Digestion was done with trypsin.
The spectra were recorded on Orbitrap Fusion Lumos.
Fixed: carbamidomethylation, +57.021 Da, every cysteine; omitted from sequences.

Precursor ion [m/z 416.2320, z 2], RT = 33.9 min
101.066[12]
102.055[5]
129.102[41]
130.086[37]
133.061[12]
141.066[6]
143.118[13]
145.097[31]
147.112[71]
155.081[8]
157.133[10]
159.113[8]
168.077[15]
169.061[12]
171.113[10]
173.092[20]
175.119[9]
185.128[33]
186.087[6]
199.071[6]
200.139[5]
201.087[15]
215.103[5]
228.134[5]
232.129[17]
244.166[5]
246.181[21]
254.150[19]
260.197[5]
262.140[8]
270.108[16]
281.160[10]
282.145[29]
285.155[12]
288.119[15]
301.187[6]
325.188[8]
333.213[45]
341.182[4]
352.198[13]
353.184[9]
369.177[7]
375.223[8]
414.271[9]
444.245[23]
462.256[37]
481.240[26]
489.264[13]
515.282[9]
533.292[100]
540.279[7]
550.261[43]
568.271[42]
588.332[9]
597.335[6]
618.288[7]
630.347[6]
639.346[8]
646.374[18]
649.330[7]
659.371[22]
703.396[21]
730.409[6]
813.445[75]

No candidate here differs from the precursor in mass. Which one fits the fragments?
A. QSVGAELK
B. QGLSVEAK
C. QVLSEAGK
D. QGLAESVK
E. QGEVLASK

D, peptide QGLAESVK.

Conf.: high, 99%
Fragment annotation: 533.292 y5, 147.112 y1, 333.213 y3, 568.271 b6-H2O, 129.102 y1-H2O, 462.256 y4, 130.086 y1-NH3, 185.128 internal LA, 282.145 b3-NH3, 481.240 b5-H2O, 444.245 y4-H2O, 246.181 y2, 703.396 y7, 173.092 internal AE-CO, 646.374 y6, 270.108 internal AES-H2O, 168.077 b2-H2O, 201.087 internal AE, 288.119 internal AES, 143.118 internal GL-CO, 352.198 y7(2+), 169.061 b2-NH3, 157.133 internal LA-CO, 171.113 internal GL, 281.160 b3-H2O, 353.184 b4-NH3, 515.282 y5-H2O, 186.087 b2, 102.055 imm(E)